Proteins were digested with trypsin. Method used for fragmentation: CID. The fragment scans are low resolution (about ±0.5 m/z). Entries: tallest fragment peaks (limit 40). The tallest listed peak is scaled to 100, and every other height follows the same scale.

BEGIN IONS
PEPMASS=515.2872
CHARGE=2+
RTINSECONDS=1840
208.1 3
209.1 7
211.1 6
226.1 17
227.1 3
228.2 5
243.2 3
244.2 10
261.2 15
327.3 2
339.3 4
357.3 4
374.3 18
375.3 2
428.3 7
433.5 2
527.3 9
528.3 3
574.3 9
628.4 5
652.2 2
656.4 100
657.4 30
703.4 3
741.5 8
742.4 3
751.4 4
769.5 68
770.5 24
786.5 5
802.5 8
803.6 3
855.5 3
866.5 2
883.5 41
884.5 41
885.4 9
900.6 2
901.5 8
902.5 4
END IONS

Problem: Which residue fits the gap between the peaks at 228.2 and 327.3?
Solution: They sit 99.1 apart, and that matches valine (V) (residue mass 99.1).

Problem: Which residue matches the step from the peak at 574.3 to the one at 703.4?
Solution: They sit 129.1 apart, and that matches glutamate (E) (residue mass 129.0).

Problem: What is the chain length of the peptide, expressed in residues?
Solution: Length: 9 residues.

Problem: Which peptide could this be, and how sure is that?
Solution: ARVEAEINK, probability 99%

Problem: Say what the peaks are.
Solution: b2-NH3 at 211.1, b2 at 228.2, y2-NH3 at 244.2, y2 at 261.2, b3 at 327.3, y3-NH3 at 357.3, y3 at 374.3, y3 iso1 at 375.3, a4 at 428.3, b5 at 527.3, b5 iso1 at 528.3, y5 at 574.3, a6 at 628.4, b6 at 656.4, b6 iso1 at 657.4, y6 at 703.4, a7 at 741.5, b7-H2O at 751.4, b7 at 769.5, b7 iso1 at 770.5, y7 at 802.5, y7 iso1 at 803.6, a8 at 855.5, b8-NH3 at 866.5, b8 at 883.5

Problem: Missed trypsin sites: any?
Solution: The number of missed sites is 1: after R2.

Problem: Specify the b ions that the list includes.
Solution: b2, b3, b5, b6, b7 and b8.